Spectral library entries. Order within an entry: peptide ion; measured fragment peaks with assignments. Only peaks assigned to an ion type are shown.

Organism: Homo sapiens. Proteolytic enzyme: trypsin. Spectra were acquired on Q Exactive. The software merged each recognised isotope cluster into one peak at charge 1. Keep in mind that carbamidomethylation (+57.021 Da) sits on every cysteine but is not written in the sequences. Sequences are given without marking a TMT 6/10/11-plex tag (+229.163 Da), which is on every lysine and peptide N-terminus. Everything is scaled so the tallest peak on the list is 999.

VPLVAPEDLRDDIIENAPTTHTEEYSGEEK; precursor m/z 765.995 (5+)
110.07 180 immonium H
136.08 235 immonium Y
145.06 58 int. SG
159.08 54 int. GE-CO
183.15 86 int. PL-CO
187.07 115 int. GE
211.14 97 int. PL
230.17 615 whole tag
239.11 98 int. TH
244.16 96 y2-H2O(2+)
301.24 324 a1
310.21 57 int. PLV
329.24 839 b1
376.28 872 y1
487.31 149 y2-H2O
500.25 72 int. DLRD
505.32 779 y2
539.38 589 b3
634.36 153 y3
638.44 487 b4
691.38 437 y4
709.48 379 b5
778.41 294 y5
941.48 145 y6
1010.05 113 b16(2+)
1050.60 217 b8
1300.61 164 y9
1549.84 999 b12
1662.93 606 b13
1718.81 73 y13-H2O
1736.82 117 y13
1776.01 429 b14
1905.05 343 b15
2090.14 238 b17
2885.47 165 b24
Posterior probability: 0.99

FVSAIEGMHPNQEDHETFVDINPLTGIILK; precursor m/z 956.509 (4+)
110.07 221 immonium H
183.15 99 int. PL-CO
211.14 32 int. PL
230.17 153 whole tag
272.16 23 int. SAI
312.19 66 int. PLT
369.21 40 int. PLTG
376.28 462 y1
377.24 74 b1
476.31 70 b2
482.30 24 int. PLTGI
489.36 494 y2
563.34 25 b3
584.23 17 int. PNQED
595.38 18 int. PLTGII
602.44 541 y3
634.37 164 b4
715.53 123 y4
721.29 49 int. PNQEDH
747.46 106 b5
772.55 380 y5
800.05 22 b19(3+)
873.60 425 y6
876.50 141 b6
933.52 287 b7
1036.57 77 a8
1064.56 442 b8
1083.73 323 y8
1173.63 121 a9
1201.62 338 b9
1669.82 38 b13
1784.85 436 b14
1893.91 100 a15
1921.91 214 b15
2022.95 77 a16
2050.95 498 b16
2133.98 580 b17-H2O
2151.99 417 b17
2496.15 159 b20-NH3
2513.16 999 b20
Posterior probability: 0.99

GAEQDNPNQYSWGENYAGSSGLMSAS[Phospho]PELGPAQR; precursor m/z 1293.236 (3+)
136.08 57 immonium Y
159.09 86 immonium W
175.12 78 y1
212.10 33 int. NP
230.17 68 whole tag
303.18 42 y2
330.23 22 a2
340.16 75 int. PNQ
358.23 45 b2
464.18 38 int. GENY
471.27 162 y4
487.27 154 b3
511.26 54 y5-NH3
528.29 624 y5
615.33 99 b4
641.37 294 y6
730.35 779 b5
816.40 42 a6
827.37 38 b6-NH3
844.40 999 b6
850.44 31 y8-NH3
867.47 853 y8
936.49 196 y9-H3PO4
941.45 42 b7
1007.52 228 y10-H3PO4
1034.46 52 y9
1038.47 43 b8-NH3
1055.49 254 b8
1094.56 485 y11-H3PO4
1155.55 109 a9
1166.52 73 b9-NH3
1183.55 463 b9
1192.53 68 y11
1225.60 287 y12-H3PO4
1318.62 134 a10
1323.58 36 y12
1338.68 66 y13-H3PO4
1346.61 454 b10
1395.70 174 y14-H3PO4
1415.63 169 b11-H2O
1433.65 249 b11
1482.74 76 y15-H3PO4
1569.76 49 y16-H3PO4
1619.72 58 b12
1626.79 280 y17-H3PO4
1697.83 181 y18-H3PO4
1805.79 23 b14
2082.90 38 b16
Posterior probability: 0.99

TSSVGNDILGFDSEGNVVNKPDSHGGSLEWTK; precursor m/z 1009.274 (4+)
120.08 58 immonium F
172.07 32 int. GN
230.08 11 int. ND
230.17 160 whole tag
263.10 10 int. FD
287.10 37 int. GND
331.22 24 b1
376.27 88 y1
418.25 26 b2
433.21 12 int. LGFD
472.31 28 int. NK
477.29 13 a3
477.32 121 y2
505.28 100 b3
571.38 20 int. VNK
576.35 21 a4
586.34 23 b4-H2O
604.35 211 b4
661.37 99 b5
663.40 151 y3
684.39 10 int. NKPD
771.89 11 y12(2+)
775.41 73 b6
792.44 105 y4
890.44 999 b7
905.53 29 y5
950.53 21 y13(2+)
975.53 14 y6-NH3
992.56 28 y6
999.03 17 y14-NH3(2+)
1003.52 376 b8
1049.58 65 y7
1088.61 20 a9
1106.60 181 y8
1116.61 187 b9
1173.63 99 b10
1243.67 30 y9
1247.66 12 y19-H2O(2+)
1320.70 31 b11
1330.69 88 y10
1435.72 65 b12
1542.77 157 y12
2014.08 87 y14
2113.14 176 y15
2383.28 69 y18
2599.36 35 y20
2697.36 24 y21-NH3
2900.45 37 y23-H2O
Posterior probability: 0.99